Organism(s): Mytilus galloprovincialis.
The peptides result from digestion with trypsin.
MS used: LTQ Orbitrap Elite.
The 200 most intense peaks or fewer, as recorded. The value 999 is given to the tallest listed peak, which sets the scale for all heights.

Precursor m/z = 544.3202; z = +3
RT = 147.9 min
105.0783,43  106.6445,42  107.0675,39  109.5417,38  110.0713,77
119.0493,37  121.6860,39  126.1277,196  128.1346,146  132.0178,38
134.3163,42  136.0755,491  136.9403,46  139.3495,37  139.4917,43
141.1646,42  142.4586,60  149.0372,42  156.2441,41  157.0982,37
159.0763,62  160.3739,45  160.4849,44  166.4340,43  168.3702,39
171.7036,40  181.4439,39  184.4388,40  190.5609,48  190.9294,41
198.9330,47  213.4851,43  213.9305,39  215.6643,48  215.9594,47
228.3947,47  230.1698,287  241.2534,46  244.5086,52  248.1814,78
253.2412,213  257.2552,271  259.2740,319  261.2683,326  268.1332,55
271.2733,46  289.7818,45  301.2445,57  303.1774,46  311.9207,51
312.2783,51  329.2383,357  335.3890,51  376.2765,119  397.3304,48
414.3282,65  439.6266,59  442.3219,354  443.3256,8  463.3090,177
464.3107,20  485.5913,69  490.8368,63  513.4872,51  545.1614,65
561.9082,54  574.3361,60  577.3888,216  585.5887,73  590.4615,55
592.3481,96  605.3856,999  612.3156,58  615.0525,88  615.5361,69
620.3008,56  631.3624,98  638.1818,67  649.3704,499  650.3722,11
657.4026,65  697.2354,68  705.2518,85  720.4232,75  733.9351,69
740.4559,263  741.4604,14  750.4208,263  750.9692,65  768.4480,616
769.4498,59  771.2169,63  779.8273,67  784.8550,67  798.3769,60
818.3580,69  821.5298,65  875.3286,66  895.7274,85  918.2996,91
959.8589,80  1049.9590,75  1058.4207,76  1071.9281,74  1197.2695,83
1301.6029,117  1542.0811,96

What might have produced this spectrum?
(tmt)-VIYYITGESK(tmt) (secure)

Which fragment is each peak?
y1 at 376.2765, y2 at 463.3090, y3 at 592.3481, y4 at 649.3704, y5 at 750.4208, b1 at 329.2383, b2 at 442.3219, b3 at 605.3856, b4 at 768.4480, y3-H2O at 574.3361, y4-H2O at 631.3624, a1 at 301.2445, a2 at 414.3282, a3 at 577.3888, a4 at 740.4559, internal-TG at 159.0763, Y immonium at 136.0755, cleaved tag at 230.1698, reporter ion at 126.1277, reporter ion at 128.1346, b2 iso1 at 443.3256, y2 iso1 at 464.3107, y4 iso1 at 650.3722, a4 iso1 at 741.4604, b4 iso1 at 769.4498

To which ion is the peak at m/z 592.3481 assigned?
The m/z 592.3481 peak is y3, meaning the last 3 residues (ESK), charge 1+.